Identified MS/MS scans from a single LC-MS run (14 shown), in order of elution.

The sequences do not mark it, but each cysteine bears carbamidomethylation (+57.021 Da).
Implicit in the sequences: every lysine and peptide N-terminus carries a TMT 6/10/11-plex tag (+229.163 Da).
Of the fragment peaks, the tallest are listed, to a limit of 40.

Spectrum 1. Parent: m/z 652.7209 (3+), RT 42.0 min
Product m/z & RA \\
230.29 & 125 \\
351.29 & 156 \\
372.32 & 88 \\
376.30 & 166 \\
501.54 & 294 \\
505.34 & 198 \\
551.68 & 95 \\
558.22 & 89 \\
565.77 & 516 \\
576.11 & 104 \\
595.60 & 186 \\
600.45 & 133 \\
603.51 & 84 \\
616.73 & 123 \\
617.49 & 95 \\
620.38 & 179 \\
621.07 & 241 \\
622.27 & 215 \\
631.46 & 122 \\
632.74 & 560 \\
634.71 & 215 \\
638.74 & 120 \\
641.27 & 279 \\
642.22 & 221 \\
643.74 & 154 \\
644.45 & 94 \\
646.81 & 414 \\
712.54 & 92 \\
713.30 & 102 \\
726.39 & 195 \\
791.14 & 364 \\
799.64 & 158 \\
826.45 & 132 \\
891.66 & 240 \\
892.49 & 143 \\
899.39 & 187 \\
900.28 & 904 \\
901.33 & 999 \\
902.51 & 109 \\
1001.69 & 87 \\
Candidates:
1. KREEELAHEK 99%
Labelled peaks:
372.32  b2(2+)
376.30  y1
501.54  b4(2+)
505.34  y2
565.77  b5(2+)
646.81  precursor-H2O(3+)
713.30  y4
726.39  b8(2+) or b2-NH3
791.14  b9(2+)
826.45  y5
1001.69  b4

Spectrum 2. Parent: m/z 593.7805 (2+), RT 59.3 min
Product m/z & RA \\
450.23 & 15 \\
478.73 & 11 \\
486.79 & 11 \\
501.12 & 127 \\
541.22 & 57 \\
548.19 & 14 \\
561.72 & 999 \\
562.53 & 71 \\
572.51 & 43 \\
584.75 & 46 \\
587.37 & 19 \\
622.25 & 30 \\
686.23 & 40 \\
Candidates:
1. GVDCFGM[Oxidation]R 90%
Labelled peaks:
501.12  b3
584.75  precursor-H2O(2+)
686.23  y5

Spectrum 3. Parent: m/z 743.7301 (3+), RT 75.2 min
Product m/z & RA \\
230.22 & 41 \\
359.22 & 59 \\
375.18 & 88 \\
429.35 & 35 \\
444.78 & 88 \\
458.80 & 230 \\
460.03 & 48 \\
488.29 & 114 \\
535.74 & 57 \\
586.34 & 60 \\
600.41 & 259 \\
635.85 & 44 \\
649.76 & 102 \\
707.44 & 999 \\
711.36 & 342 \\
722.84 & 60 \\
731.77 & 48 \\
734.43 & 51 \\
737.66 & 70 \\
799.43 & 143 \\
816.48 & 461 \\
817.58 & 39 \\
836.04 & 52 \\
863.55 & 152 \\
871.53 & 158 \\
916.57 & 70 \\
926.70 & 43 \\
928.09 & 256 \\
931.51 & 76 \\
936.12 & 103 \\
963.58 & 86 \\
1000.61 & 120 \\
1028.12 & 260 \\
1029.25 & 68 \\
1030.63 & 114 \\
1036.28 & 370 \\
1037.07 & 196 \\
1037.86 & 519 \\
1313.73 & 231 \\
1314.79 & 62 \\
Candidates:
1. EEAKPGEVDALQEAER 99%
Labelled peaks:
359.22  b1
375.18  y3
458.80  b4(2+)
488.29  b2
535.74  b6(2+)
600.41  b7(2+) or y11-NH3(2+)
649.76  b8(2+)
707.44  b9(2+)
799.43  y7-NH3 or b11(2+)
816.48  y7
817.58  y7 M+1
836.04  y13(2+)
863.55  b12(2+)
871.53  y14(2+)
916.57  b4
928.09  b13(2+)
931.51  y8
936.12  y15(2+)
963.58  b14(2+)
1028.12  b15(2+)
1030.63  y9
1313.73  y12
1314.79  y12 M+1

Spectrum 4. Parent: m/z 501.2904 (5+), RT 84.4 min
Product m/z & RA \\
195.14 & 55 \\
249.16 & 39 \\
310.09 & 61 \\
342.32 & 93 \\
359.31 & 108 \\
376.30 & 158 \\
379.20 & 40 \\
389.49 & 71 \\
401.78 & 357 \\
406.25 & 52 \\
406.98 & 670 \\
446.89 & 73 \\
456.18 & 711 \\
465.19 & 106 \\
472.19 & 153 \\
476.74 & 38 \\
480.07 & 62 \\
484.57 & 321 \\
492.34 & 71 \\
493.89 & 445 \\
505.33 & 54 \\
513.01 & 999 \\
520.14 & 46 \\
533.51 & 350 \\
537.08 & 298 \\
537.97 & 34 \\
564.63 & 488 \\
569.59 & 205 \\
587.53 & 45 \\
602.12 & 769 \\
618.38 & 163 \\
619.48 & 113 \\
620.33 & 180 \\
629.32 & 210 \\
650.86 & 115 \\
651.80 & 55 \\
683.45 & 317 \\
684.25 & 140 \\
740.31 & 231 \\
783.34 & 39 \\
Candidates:
1. EQRPLVLHYIPDGHIEK 99%
Labelled peaks:
359.31  b1
376.30  y1
401.78  b8(3+)
406.98  y5(2+)
456.18  b9(3+)
476.74  b6(2+)
480.07  y10(3+)
493.89  b10(3+)
505.33  y2
513.01  y7(2+)
533.51  b7(2+)
564.63  b12(3+)
569.59  y8(2+)
602.12  b8(2+)
618.38  y3
629.32  b14(3+)
650.86  y9(2+)
683.45  b9(2+)
740.31  b4 or b10(2+)

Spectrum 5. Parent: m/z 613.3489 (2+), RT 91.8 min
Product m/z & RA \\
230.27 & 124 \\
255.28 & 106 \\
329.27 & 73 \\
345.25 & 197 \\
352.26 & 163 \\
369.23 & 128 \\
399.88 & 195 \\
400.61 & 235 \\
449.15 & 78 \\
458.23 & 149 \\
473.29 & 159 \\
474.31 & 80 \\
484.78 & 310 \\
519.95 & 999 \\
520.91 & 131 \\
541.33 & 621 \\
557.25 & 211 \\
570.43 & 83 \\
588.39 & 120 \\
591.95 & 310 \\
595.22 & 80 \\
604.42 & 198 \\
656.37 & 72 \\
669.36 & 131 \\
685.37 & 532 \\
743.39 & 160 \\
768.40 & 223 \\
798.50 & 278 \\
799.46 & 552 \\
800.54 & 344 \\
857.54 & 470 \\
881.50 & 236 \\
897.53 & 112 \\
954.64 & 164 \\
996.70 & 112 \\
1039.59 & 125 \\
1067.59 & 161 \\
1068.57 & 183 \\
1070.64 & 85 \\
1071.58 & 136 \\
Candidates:
1. DIVWNPPR 99%
Labelled peaks:
345.25  b1
352.26  y3-NH3
369.23  y3
458.23  b2
557.25  b3
604.42  precursor-H2O(2+)
669.36  y5
743.39  b4
768.40  y6
857.54  b5
881.50  y7
954.64  b6

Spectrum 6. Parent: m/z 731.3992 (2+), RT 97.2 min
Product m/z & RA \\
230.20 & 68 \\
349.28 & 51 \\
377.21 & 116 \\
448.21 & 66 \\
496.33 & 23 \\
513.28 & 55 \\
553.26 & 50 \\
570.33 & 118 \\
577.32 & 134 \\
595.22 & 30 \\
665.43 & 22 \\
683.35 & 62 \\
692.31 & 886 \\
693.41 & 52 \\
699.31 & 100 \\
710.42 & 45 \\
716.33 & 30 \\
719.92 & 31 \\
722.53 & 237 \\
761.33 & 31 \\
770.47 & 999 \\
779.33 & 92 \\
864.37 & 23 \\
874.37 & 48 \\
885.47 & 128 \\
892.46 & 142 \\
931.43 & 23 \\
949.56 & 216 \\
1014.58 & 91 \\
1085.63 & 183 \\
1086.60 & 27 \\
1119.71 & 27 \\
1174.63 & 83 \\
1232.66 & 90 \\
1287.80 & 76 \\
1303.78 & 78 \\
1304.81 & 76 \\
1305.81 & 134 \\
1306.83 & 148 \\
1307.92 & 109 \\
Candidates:
1. FAEDSLGPQLR 99%
Labelled peaks:
349.28  a1
377.21  b1
448.21  b2
496.33  y4-NH3
513.28  y4
553.26  y5-NH3
570.33  y5
577.32  b3
665.43  y6-H2O
683.35  y6
692.31  b4
693.41  b4 M+1
722.53  precursor-H2O(2+)
761.33  b5-H2O
770.47  y7
779.33  b5
864.37  a6
874.37  b6-H2O
885.47  y8
892.46  b6
931.43  b7-H2O
949.56  b7
1014.58  y9
1085.63  y10
1086.60  y10 M+1
1174.63  b9
1287.80  b10

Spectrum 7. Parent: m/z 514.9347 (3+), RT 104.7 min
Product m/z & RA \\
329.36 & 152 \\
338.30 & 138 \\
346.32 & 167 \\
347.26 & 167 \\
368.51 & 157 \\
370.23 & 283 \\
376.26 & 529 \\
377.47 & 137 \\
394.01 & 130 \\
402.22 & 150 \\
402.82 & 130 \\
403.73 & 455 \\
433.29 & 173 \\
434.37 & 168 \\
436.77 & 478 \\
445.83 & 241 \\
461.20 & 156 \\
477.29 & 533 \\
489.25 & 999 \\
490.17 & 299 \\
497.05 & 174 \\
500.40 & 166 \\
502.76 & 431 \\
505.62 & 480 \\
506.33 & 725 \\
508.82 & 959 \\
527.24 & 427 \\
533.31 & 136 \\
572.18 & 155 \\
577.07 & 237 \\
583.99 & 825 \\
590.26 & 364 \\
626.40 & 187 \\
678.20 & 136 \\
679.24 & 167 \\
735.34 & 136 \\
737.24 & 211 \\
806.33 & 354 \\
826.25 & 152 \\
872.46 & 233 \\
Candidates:
1. DSFVGAFGWATR 99%
Labelled peaks:
403.73  b6(2+)
433.29  y8(2+)
477.29  b7(2+)
505.62  b8(2+)
508.82  precursor-H2O(3+)
533.31  y4
572.18  y5-H2O
590.26  y5
678.20  b4
735.34  b5
737.24  y6
806.33  b6

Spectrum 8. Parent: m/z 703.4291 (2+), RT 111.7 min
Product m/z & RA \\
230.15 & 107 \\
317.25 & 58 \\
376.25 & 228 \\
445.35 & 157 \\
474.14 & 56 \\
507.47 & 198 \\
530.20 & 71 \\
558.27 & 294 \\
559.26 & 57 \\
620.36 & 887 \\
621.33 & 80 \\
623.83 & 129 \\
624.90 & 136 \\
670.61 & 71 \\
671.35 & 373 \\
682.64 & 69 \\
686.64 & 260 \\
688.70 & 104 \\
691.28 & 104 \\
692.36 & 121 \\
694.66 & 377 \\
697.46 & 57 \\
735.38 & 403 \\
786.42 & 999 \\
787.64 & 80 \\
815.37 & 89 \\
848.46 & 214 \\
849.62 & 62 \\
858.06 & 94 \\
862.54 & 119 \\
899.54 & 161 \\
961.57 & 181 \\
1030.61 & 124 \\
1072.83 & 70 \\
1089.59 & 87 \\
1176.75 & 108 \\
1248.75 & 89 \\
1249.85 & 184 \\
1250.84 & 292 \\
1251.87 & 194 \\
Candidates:
1. SQLIDIMK 99%
Labelled peaks:
317.25  b1
376.25  y1
445.35  b2
507.47  y2
530.20  a3
558.27  b3
559.26  b3 M+1
620.36  y3
621.33  y3 M+1
671.35  b4
694.66  precursor-H2O(2+)
735.38  y4
786.42  b5
848.46  y5
849.62  y5 M+1
899.54  b6
961.57  y6
1030.61  b7
1089.59  y7

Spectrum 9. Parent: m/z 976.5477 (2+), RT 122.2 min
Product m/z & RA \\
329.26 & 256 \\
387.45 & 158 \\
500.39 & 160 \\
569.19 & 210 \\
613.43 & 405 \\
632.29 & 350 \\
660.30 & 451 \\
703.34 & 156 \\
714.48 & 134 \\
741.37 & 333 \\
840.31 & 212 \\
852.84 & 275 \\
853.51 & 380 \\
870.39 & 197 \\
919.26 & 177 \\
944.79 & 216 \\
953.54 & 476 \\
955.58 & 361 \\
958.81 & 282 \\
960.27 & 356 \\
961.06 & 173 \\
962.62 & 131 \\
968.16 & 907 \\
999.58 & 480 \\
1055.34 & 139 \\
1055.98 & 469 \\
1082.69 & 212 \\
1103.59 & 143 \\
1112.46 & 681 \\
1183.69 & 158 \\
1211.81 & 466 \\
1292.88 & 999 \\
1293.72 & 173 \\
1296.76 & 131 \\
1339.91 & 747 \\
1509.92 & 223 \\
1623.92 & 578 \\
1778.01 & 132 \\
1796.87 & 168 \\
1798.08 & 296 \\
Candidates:
1. VNGCPIELVQPEVLR 99%
Labelled peaks:
329.26  b1
387.45  y3
500.39  b3
613.43  y5
660.30  b4
741.37  y6
840.31  y7
853.51  b6-NH3
870.39  b6
953.54  y8
999.58  b7
1082.69  y9
1112.46  b8
1183.69  a9
1211.81  b9
1292.88  y11
1293.72  y11 M+1
1339.91  b10
1509.92  y13
1623.92  y14
1778.01  b14

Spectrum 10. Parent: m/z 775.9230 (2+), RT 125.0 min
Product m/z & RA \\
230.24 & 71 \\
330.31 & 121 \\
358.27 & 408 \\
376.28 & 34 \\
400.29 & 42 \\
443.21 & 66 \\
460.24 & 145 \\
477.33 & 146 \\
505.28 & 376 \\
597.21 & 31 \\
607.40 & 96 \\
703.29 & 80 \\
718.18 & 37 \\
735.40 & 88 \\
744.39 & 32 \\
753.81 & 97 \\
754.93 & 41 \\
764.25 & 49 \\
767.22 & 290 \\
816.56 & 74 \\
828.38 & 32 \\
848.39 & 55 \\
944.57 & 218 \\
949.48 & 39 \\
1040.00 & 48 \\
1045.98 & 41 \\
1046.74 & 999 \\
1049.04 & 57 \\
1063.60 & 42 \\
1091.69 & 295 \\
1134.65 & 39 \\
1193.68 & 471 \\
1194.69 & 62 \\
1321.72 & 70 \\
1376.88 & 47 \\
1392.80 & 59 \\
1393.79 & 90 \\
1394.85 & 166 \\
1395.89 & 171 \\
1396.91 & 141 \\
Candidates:
1. QFPTLQFPMGR 99%
Labelled peaks:
330.31  a1
358.27  b1
443.21  y4-NH3
460.24  y4
477.33  a2
505.28  b2
597.21  y10(2+)
607.40  y5
703.29  b4
735.40  y6
767.22  precursor-H2O(2+)
816.56  b5
848.39  y7
944.57  b6
949.48  y8
1046.74  y9
1063.60  a7
1091.69  b7
1193.68  y10
1194.69  y10 M+1
1376.88  b10

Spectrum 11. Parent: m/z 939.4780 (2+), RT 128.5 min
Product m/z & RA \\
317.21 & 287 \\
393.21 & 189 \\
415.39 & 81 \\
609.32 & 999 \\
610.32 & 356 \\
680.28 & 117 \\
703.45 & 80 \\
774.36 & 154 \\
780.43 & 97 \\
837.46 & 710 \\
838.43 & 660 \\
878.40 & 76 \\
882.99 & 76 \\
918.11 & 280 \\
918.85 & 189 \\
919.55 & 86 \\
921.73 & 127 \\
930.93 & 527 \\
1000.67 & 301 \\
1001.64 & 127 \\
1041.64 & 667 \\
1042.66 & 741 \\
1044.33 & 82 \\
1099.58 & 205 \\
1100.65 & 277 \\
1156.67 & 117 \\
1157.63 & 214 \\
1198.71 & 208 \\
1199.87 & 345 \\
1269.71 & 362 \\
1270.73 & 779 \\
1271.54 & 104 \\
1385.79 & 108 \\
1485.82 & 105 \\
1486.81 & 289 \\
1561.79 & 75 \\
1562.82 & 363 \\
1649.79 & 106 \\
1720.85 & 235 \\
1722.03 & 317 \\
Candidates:
1. YTDIDYVVFTDAAR 99%
Labelled peaks:
317.21  y3
393.21  b1
609.32  b3
610.32  b3 M+1
680.28  y6
837.46  b5
878.40  y8
930.93  precursor-H2O(2+)
1000.67  b6
1001.64  b6 M+1
1041.64  y9
1099.58  b7
1156.67  y10
1198.71  b8
1269.71  y11
1485.82  y13
1561.79  b11

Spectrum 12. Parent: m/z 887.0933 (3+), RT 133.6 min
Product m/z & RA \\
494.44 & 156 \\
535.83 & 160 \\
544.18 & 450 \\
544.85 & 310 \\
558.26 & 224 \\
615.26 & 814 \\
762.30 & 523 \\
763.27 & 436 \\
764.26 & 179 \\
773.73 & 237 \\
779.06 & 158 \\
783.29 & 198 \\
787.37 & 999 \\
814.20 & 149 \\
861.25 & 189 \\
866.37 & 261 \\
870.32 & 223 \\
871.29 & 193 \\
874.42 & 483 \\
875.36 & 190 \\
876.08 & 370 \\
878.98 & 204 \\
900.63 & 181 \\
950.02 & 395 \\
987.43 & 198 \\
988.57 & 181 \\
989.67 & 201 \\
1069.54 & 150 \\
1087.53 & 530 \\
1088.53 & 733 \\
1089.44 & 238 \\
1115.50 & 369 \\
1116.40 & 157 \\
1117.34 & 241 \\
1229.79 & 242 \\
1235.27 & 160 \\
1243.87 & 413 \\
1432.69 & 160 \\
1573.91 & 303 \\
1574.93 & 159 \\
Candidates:
1. LEELCLQLDNDPEVDEDEVR 90%
Labelled peaks:
494.44  b6(2+)
544.18  y9(2+)
558.26  b7(2+)
762.30  y6
787.37  b11(2+)
861.25  y7
874.42  b5
875.36  b5 M+1
987.43  b6
1069.54  y9-H2O
1087.53  y9
1115.50  b7
1116.40  b7 M+1

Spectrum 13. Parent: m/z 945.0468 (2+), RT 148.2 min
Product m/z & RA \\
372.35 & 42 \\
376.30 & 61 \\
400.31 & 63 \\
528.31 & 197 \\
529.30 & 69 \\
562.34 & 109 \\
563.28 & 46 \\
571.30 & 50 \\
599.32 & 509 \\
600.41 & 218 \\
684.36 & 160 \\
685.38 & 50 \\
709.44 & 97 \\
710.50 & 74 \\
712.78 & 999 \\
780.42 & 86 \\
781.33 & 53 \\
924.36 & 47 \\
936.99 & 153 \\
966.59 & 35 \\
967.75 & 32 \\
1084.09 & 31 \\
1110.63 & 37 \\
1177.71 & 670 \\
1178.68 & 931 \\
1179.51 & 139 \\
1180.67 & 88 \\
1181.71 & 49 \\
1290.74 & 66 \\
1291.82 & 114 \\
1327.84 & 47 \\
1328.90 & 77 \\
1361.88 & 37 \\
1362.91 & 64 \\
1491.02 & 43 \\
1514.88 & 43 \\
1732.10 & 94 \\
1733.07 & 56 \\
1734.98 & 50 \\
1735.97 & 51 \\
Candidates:
1. GLQAIPNWAFWK 99%
Labelled peaks:
372.35  a2
376.30  y1
400.31  b2
528.31  b3
529.30  b3 M+1
562.34  y2
563.28  y2 M+1
571.30  a4
599.32  b4
600.41  b4 M+1
684.36  a5
709.44  y3
780.42  y4
781.33  y4 M+1
936.99  precursor-NH3(2+)
966.59  y5
1177.71  y7
1290.74  y8
1327.84  b10
1361.88  y9

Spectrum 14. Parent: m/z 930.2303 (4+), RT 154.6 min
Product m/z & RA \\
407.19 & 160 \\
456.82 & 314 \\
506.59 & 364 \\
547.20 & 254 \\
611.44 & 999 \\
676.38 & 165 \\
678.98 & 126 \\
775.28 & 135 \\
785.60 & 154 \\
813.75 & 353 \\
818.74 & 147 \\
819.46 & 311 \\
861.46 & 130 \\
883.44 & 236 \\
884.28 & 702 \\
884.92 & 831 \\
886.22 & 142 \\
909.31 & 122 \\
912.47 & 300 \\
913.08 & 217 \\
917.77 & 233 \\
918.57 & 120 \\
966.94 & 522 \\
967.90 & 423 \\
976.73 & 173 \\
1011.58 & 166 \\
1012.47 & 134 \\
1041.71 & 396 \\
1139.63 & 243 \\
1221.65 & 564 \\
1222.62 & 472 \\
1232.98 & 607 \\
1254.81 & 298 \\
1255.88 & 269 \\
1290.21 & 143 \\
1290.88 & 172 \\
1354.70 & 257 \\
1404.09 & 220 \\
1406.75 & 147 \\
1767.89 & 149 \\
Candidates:
1. LTIQQVVQDPWVQSVPTYGQPGYEELAAESR 90%
Labelled peaks:
456.82  b6(2+)
506.59  b7(2+)
611.44  y11(2+)
676.38  b10(2+)
775.28  y7
785.60  y14(2+) or a5
813.75  b5
884.28  y16(2+)
912.47  b6
1011.58  b7
1012.47  b7 M+1
1041.71  y19(2+)
1139.63  b8
1221.65  y11
1222.62  y11 M+1
1232.98  y22(2+)
1254.81  b9
1255.88  b9 M+1
1290.21  y23(2+)
1404.09  y25(2+)
1406.75  y13
1767.89  y16

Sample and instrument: This sample is of Paratrimastix pyriformis origin. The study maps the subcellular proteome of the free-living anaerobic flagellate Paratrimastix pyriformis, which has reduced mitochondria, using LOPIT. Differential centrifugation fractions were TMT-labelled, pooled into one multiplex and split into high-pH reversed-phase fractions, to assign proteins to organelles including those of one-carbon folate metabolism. Conditions of this sample: material: cells; tmt channels: differential centrifugation subcellular fractions (LOPIT). Digestion enzyme: trypsin. Data were collected with CID fragmentation on Orbitrap Fusion. Fragment tolerance: 0.5 m/z.